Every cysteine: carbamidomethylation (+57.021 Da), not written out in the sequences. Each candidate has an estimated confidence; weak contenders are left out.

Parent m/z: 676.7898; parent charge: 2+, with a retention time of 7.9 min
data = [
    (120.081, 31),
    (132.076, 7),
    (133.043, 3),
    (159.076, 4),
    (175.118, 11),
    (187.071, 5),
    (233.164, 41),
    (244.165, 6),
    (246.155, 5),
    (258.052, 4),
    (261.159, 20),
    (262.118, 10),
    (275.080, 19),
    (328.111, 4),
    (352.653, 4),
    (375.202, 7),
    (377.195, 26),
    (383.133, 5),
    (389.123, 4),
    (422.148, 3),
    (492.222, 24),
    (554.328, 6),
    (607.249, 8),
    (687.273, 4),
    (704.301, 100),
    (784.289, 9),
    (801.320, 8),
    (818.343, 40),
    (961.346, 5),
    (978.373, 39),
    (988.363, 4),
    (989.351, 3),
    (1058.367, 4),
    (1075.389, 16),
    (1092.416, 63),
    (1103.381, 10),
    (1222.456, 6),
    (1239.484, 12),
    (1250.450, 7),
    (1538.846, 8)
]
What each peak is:
175.118  y1
246.155  y2
377.195  y3
492.222  y4
607.249  y5
704.301  y6
352.653  y6^2
818.343  y7
978.373  y8
1092.416  y9
1239.484  y10
261.159  b2
375.202  b3
687.273  y6-NH3
801.320  y7-NH3
961.346  y8-NH3
1075.389  y9-NH3
1222.456  y10-NH3
233.164  a2
262.118  internal-FN
275.080  internal-NC
328.111  internal-PDD
389.123  internal-NCN
422.148  internal-FNC
120.081  Imm-F
133.043  Imm-C(cam)
First choice: IFNCNPDDMAR (near certain)
Modifications: only the fixed ones; Elemental formula: C55H85N17O19S2; Theoretical neutral mass: 1351.5649 Da; Precursor mass error: +0.1 ppm; Share of listed intensity explained: 86%; Backbone bonds with an ion: 10 of 10; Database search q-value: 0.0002; Stretches of unproven order: none

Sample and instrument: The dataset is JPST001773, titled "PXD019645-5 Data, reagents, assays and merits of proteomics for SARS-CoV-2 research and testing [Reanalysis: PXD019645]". The digesting enzyme was trypsin. Instrument = Orbitrap Fusion Lumos.